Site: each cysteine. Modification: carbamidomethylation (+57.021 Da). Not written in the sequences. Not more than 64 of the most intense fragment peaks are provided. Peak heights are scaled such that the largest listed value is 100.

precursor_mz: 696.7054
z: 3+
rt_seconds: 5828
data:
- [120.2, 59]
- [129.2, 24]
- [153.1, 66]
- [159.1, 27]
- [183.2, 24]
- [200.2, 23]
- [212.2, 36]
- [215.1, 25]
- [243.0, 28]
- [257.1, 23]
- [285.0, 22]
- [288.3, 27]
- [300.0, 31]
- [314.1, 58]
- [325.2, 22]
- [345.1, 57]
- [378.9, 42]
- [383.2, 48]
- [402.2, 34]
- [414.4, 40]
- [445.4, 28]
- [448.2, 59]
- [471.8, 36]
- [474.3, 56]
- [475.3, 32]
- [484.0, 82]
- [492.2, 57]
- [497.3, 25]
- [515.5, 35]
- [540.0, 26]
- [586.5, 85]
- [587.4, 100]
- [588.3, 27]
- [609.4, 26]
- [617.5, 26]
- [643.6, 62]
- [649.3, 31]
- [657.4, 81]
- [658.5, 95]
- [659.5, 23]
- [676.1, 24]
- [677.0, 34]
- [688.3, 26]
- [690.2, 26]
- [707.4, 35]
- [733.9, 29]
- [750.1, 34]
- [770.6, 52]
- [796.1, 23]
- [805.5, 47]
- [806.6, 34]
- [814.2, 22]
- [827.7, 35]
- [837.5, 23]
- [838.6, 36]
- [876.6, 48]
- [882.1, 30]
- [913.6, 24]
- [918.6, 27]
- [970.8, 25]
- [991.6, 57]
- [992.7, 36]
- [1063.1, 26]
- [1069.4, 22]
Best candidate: LEAIDAQATALDAFAIEGIR (near certain, 99%)
Formula: C92H150N24O31 | Error: +2.1 ppm | Explained intensity: 30% | Source protein: propionyl-CoA carboxylase (KEC54_16665, A0AAX3W9I0) | Location: 402-421 | Neutral mass: 2087.094 Da | Order not shown by the fragments: L1-A3, I4-T9, A10-L11, E17-G18, I19-R20
Marked peaks:
ion	m/z
imm. F	120.2
y2	288.3
b3	314.1
y4	474.3
b10-H2O^2	484.0
y5	587.4
y5 13C	588.3
y6	658.5
y6 13C	659.5
y7	805.5
y8	876.6
b9	913.6
y9	991.6
y9 13C	992.7

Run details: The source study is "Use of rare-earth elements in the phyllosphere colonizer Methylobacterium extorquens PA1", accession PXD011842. This sample is of Methylorubrum extorquens PA1 origin. Protease: trypsin. Note that the data were acquired on Orbitrap Fusion with HCD fragmentation. The fragment scans are low resolution (about ±0.5 m/z).